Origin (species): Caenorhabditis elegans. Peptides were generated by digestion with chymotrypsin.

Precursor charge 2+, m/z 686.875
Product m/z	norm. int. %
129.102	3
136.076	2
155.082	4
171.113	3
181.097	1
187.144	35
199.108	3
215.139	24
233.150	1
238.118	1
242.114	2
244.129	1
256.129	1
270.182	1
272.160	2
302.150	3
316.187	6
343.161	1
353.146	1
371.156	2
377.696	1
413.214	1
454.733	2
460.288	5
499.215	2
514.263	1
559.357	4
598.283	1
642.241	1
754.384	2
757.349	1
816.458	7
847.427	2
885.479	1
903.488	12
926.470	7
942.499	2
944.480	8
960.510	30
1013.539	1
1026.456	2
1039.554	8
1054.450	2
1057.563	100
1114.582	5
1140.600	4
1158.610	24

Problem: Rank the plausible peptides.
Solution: TITPGSEQVRATI
Conf.: very high, 99%
Runners-up: -

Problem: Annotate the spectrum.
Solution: y10 (1057.563), a2 (187.144), y9 (960.510), b2 (215.139), y11 (1158.610), y8 (903.488), y10-H2O (1039.554), y7 (816.458), b3 (316.187), y4 (460.288), y5 (559.357), b11 (1140.600), internal PG (155.082), internal TP-CO (171.113), internal TP (199.108), internal PGSE (371.156), y9-H2O (942.499), internal PGS (242.114), internal PGSEQ (499.215), internal TPG-H2O (238.118), internal TP-H2O (181.097), internal TPGS (343.161), internal PGSEQV (598.283), y2 (233.150), y8-H2O (885.479), internal TPG (256.129)

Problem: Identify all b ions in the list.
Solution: b2, b3 and b11.

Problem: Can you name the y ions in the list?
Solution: y2, y4, y5, y7, y8, y9, y10 and y11.

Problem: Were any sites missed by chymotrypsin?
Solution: No, none.